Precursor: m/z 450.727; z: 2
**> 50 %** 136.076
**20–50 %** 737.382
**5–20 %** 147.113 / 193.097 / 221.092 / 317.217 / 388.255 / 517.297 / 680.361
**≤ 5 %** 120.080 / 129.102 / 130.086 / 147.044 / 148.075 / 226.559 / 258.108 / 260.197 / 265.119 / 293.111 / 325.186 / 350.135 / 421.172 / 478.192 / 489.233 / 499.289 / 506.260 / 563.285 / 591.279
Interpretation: YGYEAGIK 0.99
Modified residues: none
Formula: C42H61N9O13
Bond coverage: 7 of 7
Observed mass: 899.439 Da
Peak identities: y_1 at 147.113, y_2 at 260.197, y_3 at 317.217, y_4 at 388.255, y_5 at 517.297, y_6 at 680.361, y_7 at 737.382, b_2 at 221.092, y_1-18 at 129.102, y_1-17 at 130.086, y_5-18 at 499.289, a_2 at 193.097, internal EAG at 258.108, internal YE-28 at 265.119, internal YE at 293.111, internal GYE at 350.135, internal GYEA at 421.172, imm(Y) at 136.076

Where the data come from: Experimental condition: organism: Fervidobacterium sp; strain: DSM 21710; genome: CP126500. Proteins were proteolysed with trypsin. The mass spectrometer was Orbitrap Exploris 480.